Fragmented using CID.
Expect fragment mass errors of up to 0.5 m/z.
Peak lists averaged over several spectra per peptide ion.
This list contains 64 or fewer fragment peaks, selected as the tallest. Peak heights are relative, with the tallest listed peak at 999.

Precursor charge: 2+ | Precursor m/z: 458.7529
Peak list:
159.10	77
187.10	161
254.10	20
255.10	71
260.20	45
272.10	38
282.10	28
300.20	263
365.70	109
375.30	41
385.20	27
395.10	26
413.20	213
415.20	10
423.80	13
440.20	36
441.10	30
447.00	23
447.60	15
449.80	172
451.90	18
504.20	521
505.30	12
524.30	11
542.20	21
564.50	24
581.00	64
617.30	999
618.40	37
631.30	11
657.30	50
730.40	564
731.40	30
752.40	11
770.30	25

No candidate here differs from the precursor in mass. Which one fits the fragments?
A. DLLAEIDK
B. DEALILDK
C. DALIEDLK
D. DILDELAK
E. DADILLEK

DALIEDLK, choice C. b and y ions matched: 5 for A, 3 for B, 12 for C, 1 for D and 5 for E.

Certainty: 99%
Annotation: 260.20 [y2], 375.30 [y3], 504.20 [y4], 617.30 [y5], 730.40 [y6], 365.70 [y6 2+], 187.10 [b2], 300.20 [b3], 413.20 [b4], 542.20 [b5], 657.30 [b6], 770.30 [b7], 282.10 [b3-H2O], 524.30 [b5-H2O], 752.40 [b7-H2O], 159.10 [a2], 272.10 [a3], 385.20 [a4], 449.80 [parent-H2O 2+], 505.30 [y4 isotope], 618.40 [y5 isotope], 731.40 [y6 isotope]